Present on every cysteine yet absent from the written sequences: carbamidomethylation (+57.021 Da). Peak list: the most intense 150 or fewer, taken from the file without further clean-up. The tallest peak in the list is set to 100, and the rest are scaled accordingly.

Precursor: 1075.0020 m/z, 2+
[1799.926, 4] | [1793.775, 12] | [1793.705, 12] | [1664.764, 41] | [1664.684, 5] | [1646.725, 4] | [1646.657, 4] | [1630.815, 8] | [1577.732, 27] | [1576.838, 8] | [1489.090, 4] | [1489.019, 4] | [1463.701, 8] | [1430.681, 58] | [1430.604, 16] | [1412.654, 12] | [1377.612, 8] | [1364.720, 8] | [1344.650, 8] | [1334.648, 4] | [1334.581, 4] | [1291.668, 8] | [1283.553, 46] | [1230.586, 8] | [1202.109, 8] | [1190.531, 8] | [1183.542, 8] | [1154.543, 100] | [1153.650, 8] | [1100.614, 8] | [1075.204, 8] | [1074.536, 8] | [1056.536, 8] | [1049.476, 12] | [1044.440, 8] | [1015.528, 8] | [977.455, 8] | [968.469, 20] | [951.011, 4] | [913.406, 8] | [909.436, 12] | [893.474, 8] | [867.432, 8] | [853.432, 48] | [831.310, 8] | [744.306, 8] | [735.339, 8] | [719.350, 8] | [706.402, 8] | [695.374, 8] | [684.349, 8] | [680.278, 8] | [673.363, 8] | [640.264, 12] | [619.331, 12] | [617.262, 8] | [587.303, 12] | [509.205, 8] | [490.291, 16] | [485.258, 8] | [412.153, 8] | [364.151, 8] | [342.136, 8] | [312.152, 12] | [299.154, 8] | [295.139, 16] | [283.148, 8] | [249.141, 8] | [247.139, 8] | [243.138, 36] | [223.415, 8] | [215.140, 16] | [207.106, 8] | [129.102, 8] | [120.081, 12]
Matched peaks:
mz,ion
1154.54,y10
853.43,y7
1283.55,y11
1664.76,y14
243.14,b2
1577.73,y13
968.47,y8
490.29,y4
215.14,a2
619.33,y5
120.08,imm. F
1412.65,y12-H2O
1793.78,y15
719.35,b6
977.46,b8-H2O
364.15,internal ESF
485.26,b4
1646.73,y14-H2O
Potential peptides: {"IEIESFFEGEDFSETLTR": "99%"}
Modifications: none | Molecular formula: C96H141N21O35 | Calculated monoisotopic mass: 2147.9899 Da | Explained intensity: 46% | Cleavages seen: 11 of 17 | Neutral mass: 2147.989 Da | Order not fixed by the main ion series: I1-E2, G9-E10, F12-S13, T15-R18

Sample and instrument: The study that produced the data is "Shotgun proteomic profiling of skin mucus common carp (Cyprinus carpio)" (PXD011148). The sample analysed here came from Cyprinus carpio. Conditions of this sample: material: skin mucus; treatment: non-exposed control; group: non-exposed control. Cleaved with trypsin. Instrument used: TripleTOF 5600.